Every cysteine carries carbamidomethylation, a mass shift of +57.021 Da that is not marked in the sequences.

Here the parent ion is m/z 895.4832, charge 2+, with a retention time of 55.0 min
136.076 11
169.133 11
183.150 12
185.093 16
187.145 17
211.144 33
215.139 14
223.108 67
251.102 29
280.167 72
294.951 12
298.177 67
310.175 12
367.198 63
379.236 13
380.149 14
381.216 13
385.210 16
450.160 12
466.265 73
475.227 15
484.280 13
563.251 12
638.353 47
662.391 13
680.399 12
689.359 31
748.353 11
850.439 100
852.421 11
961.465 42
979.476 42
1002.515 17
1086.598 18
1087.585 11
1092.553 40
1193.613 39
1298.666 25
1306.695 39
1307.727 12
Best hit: SPLSVLTIEPDGSIAYK (0.99)
Formula: C81H132N18O27 | Explained intensity: 71% | Backbone bonds with an ion: 11 of 16 | Residues whose order the peaks leave open: S1-P2, P10-D11, G12-I14, Y16-K17
Fragment matches: y2 = 310.175, y3 = 381.216, y6 = 638.353, y8 = 850.439, y9 = 979.476, y10 = 1092.553, y11 = 1193.613, y12 = 1306.695, b2 = 185.093, b3 = 298.177, b4 = 385.210, b5 = 484.280, y9-18 = 961.465, b3-18 = 280.167, b4-18 = 367.198, b5-18 = 466.265, b7-18 = 680.399, internal PL-28 = 183.150, internal LT-28 = 187.145, internal PL = 211.144, internal LT = 215.139, immonium Y = 136.076

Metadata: Source species: Homo sapiens. Fragmentation technique: HCD.